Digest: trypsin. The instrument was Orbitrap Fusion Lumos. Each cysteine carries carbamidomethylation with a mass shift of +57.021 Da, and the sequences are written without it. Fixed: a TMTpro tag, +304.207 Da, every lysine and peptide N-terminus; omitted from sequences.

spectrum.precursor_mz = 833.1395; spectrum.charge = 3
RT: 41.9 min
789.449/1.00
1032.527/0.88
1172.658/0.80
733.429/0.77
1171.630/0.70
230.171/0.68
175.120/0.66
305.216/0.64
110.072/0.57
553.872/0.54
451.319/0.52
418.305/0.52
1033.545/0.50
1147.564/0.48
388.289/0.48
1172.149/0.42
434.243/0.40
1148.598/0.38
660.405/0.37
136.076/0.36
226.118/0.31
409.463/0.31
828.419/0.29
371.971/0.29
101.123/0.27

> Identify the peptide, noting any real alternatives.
{"LKQQMLDQDELLASTR": 0.99}

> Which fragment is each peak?
789.449 (y7); 1032.527 (y9); 733.429 (b7^2); 175.120 (y1); 305.216 (cleaved tag); 553.872 (b4^2); 418.305 (b1); 1147.564 (y10); 434.243 (y4); 660.405 (y6)

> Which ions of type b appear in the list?
b1, b4 and b7.

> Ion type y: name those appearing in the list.
y1, y4, y6, y7, y9 and y10.